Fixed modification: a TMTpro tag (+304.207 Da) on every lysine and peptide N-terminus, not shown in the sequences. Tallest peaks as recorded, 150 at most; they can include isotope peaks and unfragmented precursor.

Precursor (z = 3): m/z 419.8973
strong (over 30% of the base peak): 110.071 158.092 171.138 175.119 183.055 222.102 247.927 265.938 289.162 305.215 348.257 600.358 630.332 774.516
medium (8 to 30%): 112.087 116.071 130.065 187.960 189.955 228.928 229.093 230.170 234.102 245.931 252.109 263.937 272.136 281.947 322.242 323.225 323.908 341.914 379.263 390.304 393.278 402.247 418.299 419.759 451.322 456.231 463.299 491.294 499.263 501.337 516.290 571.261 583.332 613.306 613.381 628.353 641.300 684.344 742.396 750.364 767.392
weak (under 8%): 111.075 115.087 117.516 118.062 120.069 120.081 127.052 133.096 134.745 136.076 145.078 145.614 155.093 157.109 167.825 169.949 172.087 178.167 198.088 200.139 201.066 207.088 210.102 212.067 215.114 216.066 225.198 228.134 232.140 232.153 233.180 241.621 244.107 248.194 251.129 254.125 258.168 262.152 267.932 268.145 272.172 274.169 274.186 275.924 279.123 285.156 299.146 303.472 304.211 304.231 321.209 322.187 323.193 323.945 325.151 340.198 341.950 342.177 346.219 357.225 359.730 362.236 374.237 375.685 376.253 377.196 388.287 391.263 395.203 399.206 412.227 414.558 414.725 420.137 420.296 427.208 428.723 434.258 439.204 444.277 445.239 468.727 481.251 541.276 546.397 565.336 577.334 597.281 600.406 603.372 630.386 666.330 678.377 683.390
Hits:
1) WHNNLGGR (prob. 99%)
Calculated monoisotopic mass: 1256.6699 Da
Intensity explained: 37%
Bonds covered: 7 of 7
From protein: Rab GTPase-activating protein 1-like (Rabgap1l, A6H6A9)
Taxon: Mus musculus
Precursor neutral mass: 1256.670 Da
Peaks accounted for: 110.071 immonium H, 111.075 immonium H M+1, 112.087 immonium R-NH3, 157.109 y1-H2O+, 158.092 y1-NH3+, 175.119 y1+, 215.114 y2-NH3+, 228.134 int LGG, 232.140 y2+, 272.136 y3-NH3+, 285.156 int NLG, 289.162 y3+, 305.215 tag ion, 342.177 int NNL, 375.685 y7-NH3++, 402.247 y4+, 428.723 b4++, 463.299 a1+, 491.294 b1+, 499.263 y5-NH3+, 516.290 y5+, 600.358 a2+, 613.306 y6-NH3+, 628.353 b2+, 630.332 y6+, 742.396 b3+, 750.364 y7-NH3+, 767.392 y7+

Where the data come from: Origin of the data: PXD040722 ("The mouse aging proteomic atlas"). The sample material stems from Mus musculus. Conditions of this sample: strain: C57BL/6J; genotype: wild type; mixed in run: ages 6, 15, 24 and 30 months. The digesting enzyme was trypsin. MS used: Orbitrap Fusion Lumos.